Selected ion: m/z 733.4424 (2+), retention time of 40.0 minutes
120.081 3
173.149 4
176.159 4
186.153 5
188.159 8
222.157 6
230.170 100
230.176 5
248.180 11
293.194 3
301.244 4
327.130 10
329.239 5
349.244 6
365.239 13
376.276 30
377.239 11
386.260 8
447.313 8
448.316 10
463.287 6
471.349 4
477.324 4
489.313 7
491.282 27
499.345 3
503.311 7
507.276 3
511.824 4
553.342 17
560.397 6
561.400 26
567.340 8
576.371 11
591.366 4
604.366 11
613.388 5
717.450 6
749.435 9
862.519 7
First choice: (+229.16)-FNILGTNTK(+229.16) - 0.99
Mods: a TMT 6/10/11-plex tag on the N-terminus and a TMT 6/10/11-plex tag on K9 | Theoretical neutral mass: 1464.8706 Da | Share of listed intensity explained: 55% | Bond coverage: 7 of 8 | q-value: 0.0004 | Measured neutral mass: 1464.870 Da | Stretches of unproven order: G5-T6
Assigned peaks: 376.276 -> y1+, 477.324 -> y2+, 591.366 -> y3+, 749.435 -> y5+, 862.519 -> y6+, 377.239 -> b1+, 491.282 -> b2+, 604.366 -> b3+, 717.450 -> b4+, 349.244 -> a1+, 463.287 -> a2+, 576.371 -> a3+, 120.081 -> immonium F, 230.170 -> cleaved tag

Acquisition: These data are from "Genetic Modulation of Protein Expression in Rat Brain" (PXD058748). This sample is of Rattus norvegicus origin. The sample: material: whole brain. The sample was digested using trypsin. The instrument was Orbitrap Fusion, and the fragmentation method was HCD.